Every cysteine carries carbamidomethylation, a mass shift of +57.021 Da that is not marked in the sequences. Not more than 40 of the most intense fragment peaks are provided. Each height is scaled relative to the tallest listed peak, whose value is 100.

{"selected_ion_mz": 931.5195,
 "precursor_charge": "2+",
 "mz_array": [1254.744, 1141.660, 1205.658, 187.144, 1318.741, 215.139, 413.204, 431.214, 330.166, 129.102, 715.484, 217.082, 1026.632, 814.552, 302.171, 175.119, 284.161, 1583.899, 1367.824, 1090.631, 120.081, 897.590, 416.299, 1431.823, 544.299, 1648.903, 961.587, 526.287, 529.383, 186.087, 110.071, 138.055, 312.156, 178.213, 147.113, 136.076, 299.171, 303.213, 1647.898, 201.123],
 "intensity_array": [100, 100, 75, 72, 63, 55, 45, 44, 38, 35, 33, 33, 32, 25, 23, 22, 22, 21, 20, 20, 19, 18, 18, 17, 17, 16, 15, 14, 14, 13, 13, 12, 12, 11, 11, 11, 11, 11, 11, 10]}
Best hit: TLSEIIDEM(+15.99)VSVILKR
Probability correct: 99%
Modified residues: oxidation on M9 | Elemental formula: C81H144N20O27S | Theoretical neutral mass: 1861.0231 Da | Precursor error: +0.7 ppm | Matched intensity: 88% | Backbone bonds with an ion: 13 of 15
Peak annotations: 1254.744 y11-CH4SO; 1141.660 y10-CH4SO; 1205.658 y10; 187.144 a2; 1318.741 y11; 215.139 b2; 413.204 b4-H2O; 431.214 b4; 330.166 int. LSE; 715.484 y6; 217.082 int. SE; 1026.632 y9-CH4SO; 814.552 y7; 302.171 b3; 175.119 y1; 284.161 b3-H2O; 1583.899 y14-CH4SO; 1367.824 y12-CH4SO; 1090.631 y9; 897.590 y8-CH4SO; 416.299 y3; 1431.823 y12; 544.299 b5; 1648.903 y14 isotope; 961.587 y8; 526.287 b5-H2O; 529.383 y4; 312.156 int. LSE-H2O; 303.213 y2; 1647.898 y14; 201.123 int. LS

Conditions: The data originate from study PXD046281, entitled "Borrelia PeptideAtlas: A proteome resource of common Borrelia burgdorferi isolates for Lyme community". Species of origin: Borreliella burgdorferi.